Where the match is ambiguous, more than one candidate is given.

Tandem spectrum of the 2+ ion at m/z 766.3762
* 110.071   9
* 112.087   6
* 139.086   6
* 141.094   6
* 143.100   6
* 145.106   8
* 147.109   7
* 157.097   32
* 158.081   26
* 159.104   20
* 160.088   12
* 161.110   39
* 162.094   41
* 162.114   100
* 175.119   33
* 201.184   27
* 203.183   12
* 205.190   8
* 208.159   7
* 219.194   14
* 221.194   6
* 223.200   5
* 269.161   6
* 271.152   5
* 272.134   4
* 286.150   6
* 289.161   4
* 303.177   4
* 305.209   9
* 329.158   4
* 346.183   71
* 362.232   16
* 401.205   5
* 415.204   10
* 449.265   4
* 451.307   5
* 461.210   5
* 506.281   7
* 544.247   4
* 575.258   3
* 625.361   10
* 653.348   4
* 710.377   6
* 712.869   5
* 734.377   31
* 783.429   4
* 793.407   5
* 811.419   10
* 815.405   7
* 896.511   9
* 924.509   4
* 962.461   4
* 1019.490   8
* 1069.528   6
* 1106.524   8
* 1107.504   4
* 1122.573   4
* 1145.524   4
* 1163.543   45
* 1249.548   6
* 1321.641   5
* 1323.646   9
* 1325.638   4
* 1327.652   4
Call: (+304.21)-GSGFGTIM(+15.99)DGNR (0.99)
Calculated mass: 1530.7403 Da | Matched intensity: 33% | Bonds covered: 11 of 11 | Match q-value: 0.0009 | Protein's organism: Phaeodactylum tricornutum | Observed mass: 1530.738 Da | Order not shown by the fragments: none
Peak annotations:
175.119  y1
289.161  y2
346.183  y3
461.210  y4
362.232  b1
449.265  b2
506.281  b3
653.348  b4
710.377  b5
811.419  b6
924.509  b7
271.152  y2-H2O
272.134  y2-NH3
329.158  y3-NH3
544.247  y5-CH4SO
962.461  y9-CH4SO
1019.490  y10-CH4SO
1106.524  y11-CH4SO
793.407  b6-H2O
1122.573  b9-CH4SO
625.361  a4
783.429  a6
896.511  a7
734.377  precursor-CH4SO(2+)
112.087  R-NH3 immonium

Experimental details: The sample comes from Phaeodactylum tricornutum. Recorded for this sample: material: cells. Cleavage enzyme: trypsin. Spectrometer: LTQ Orbitrap Velos.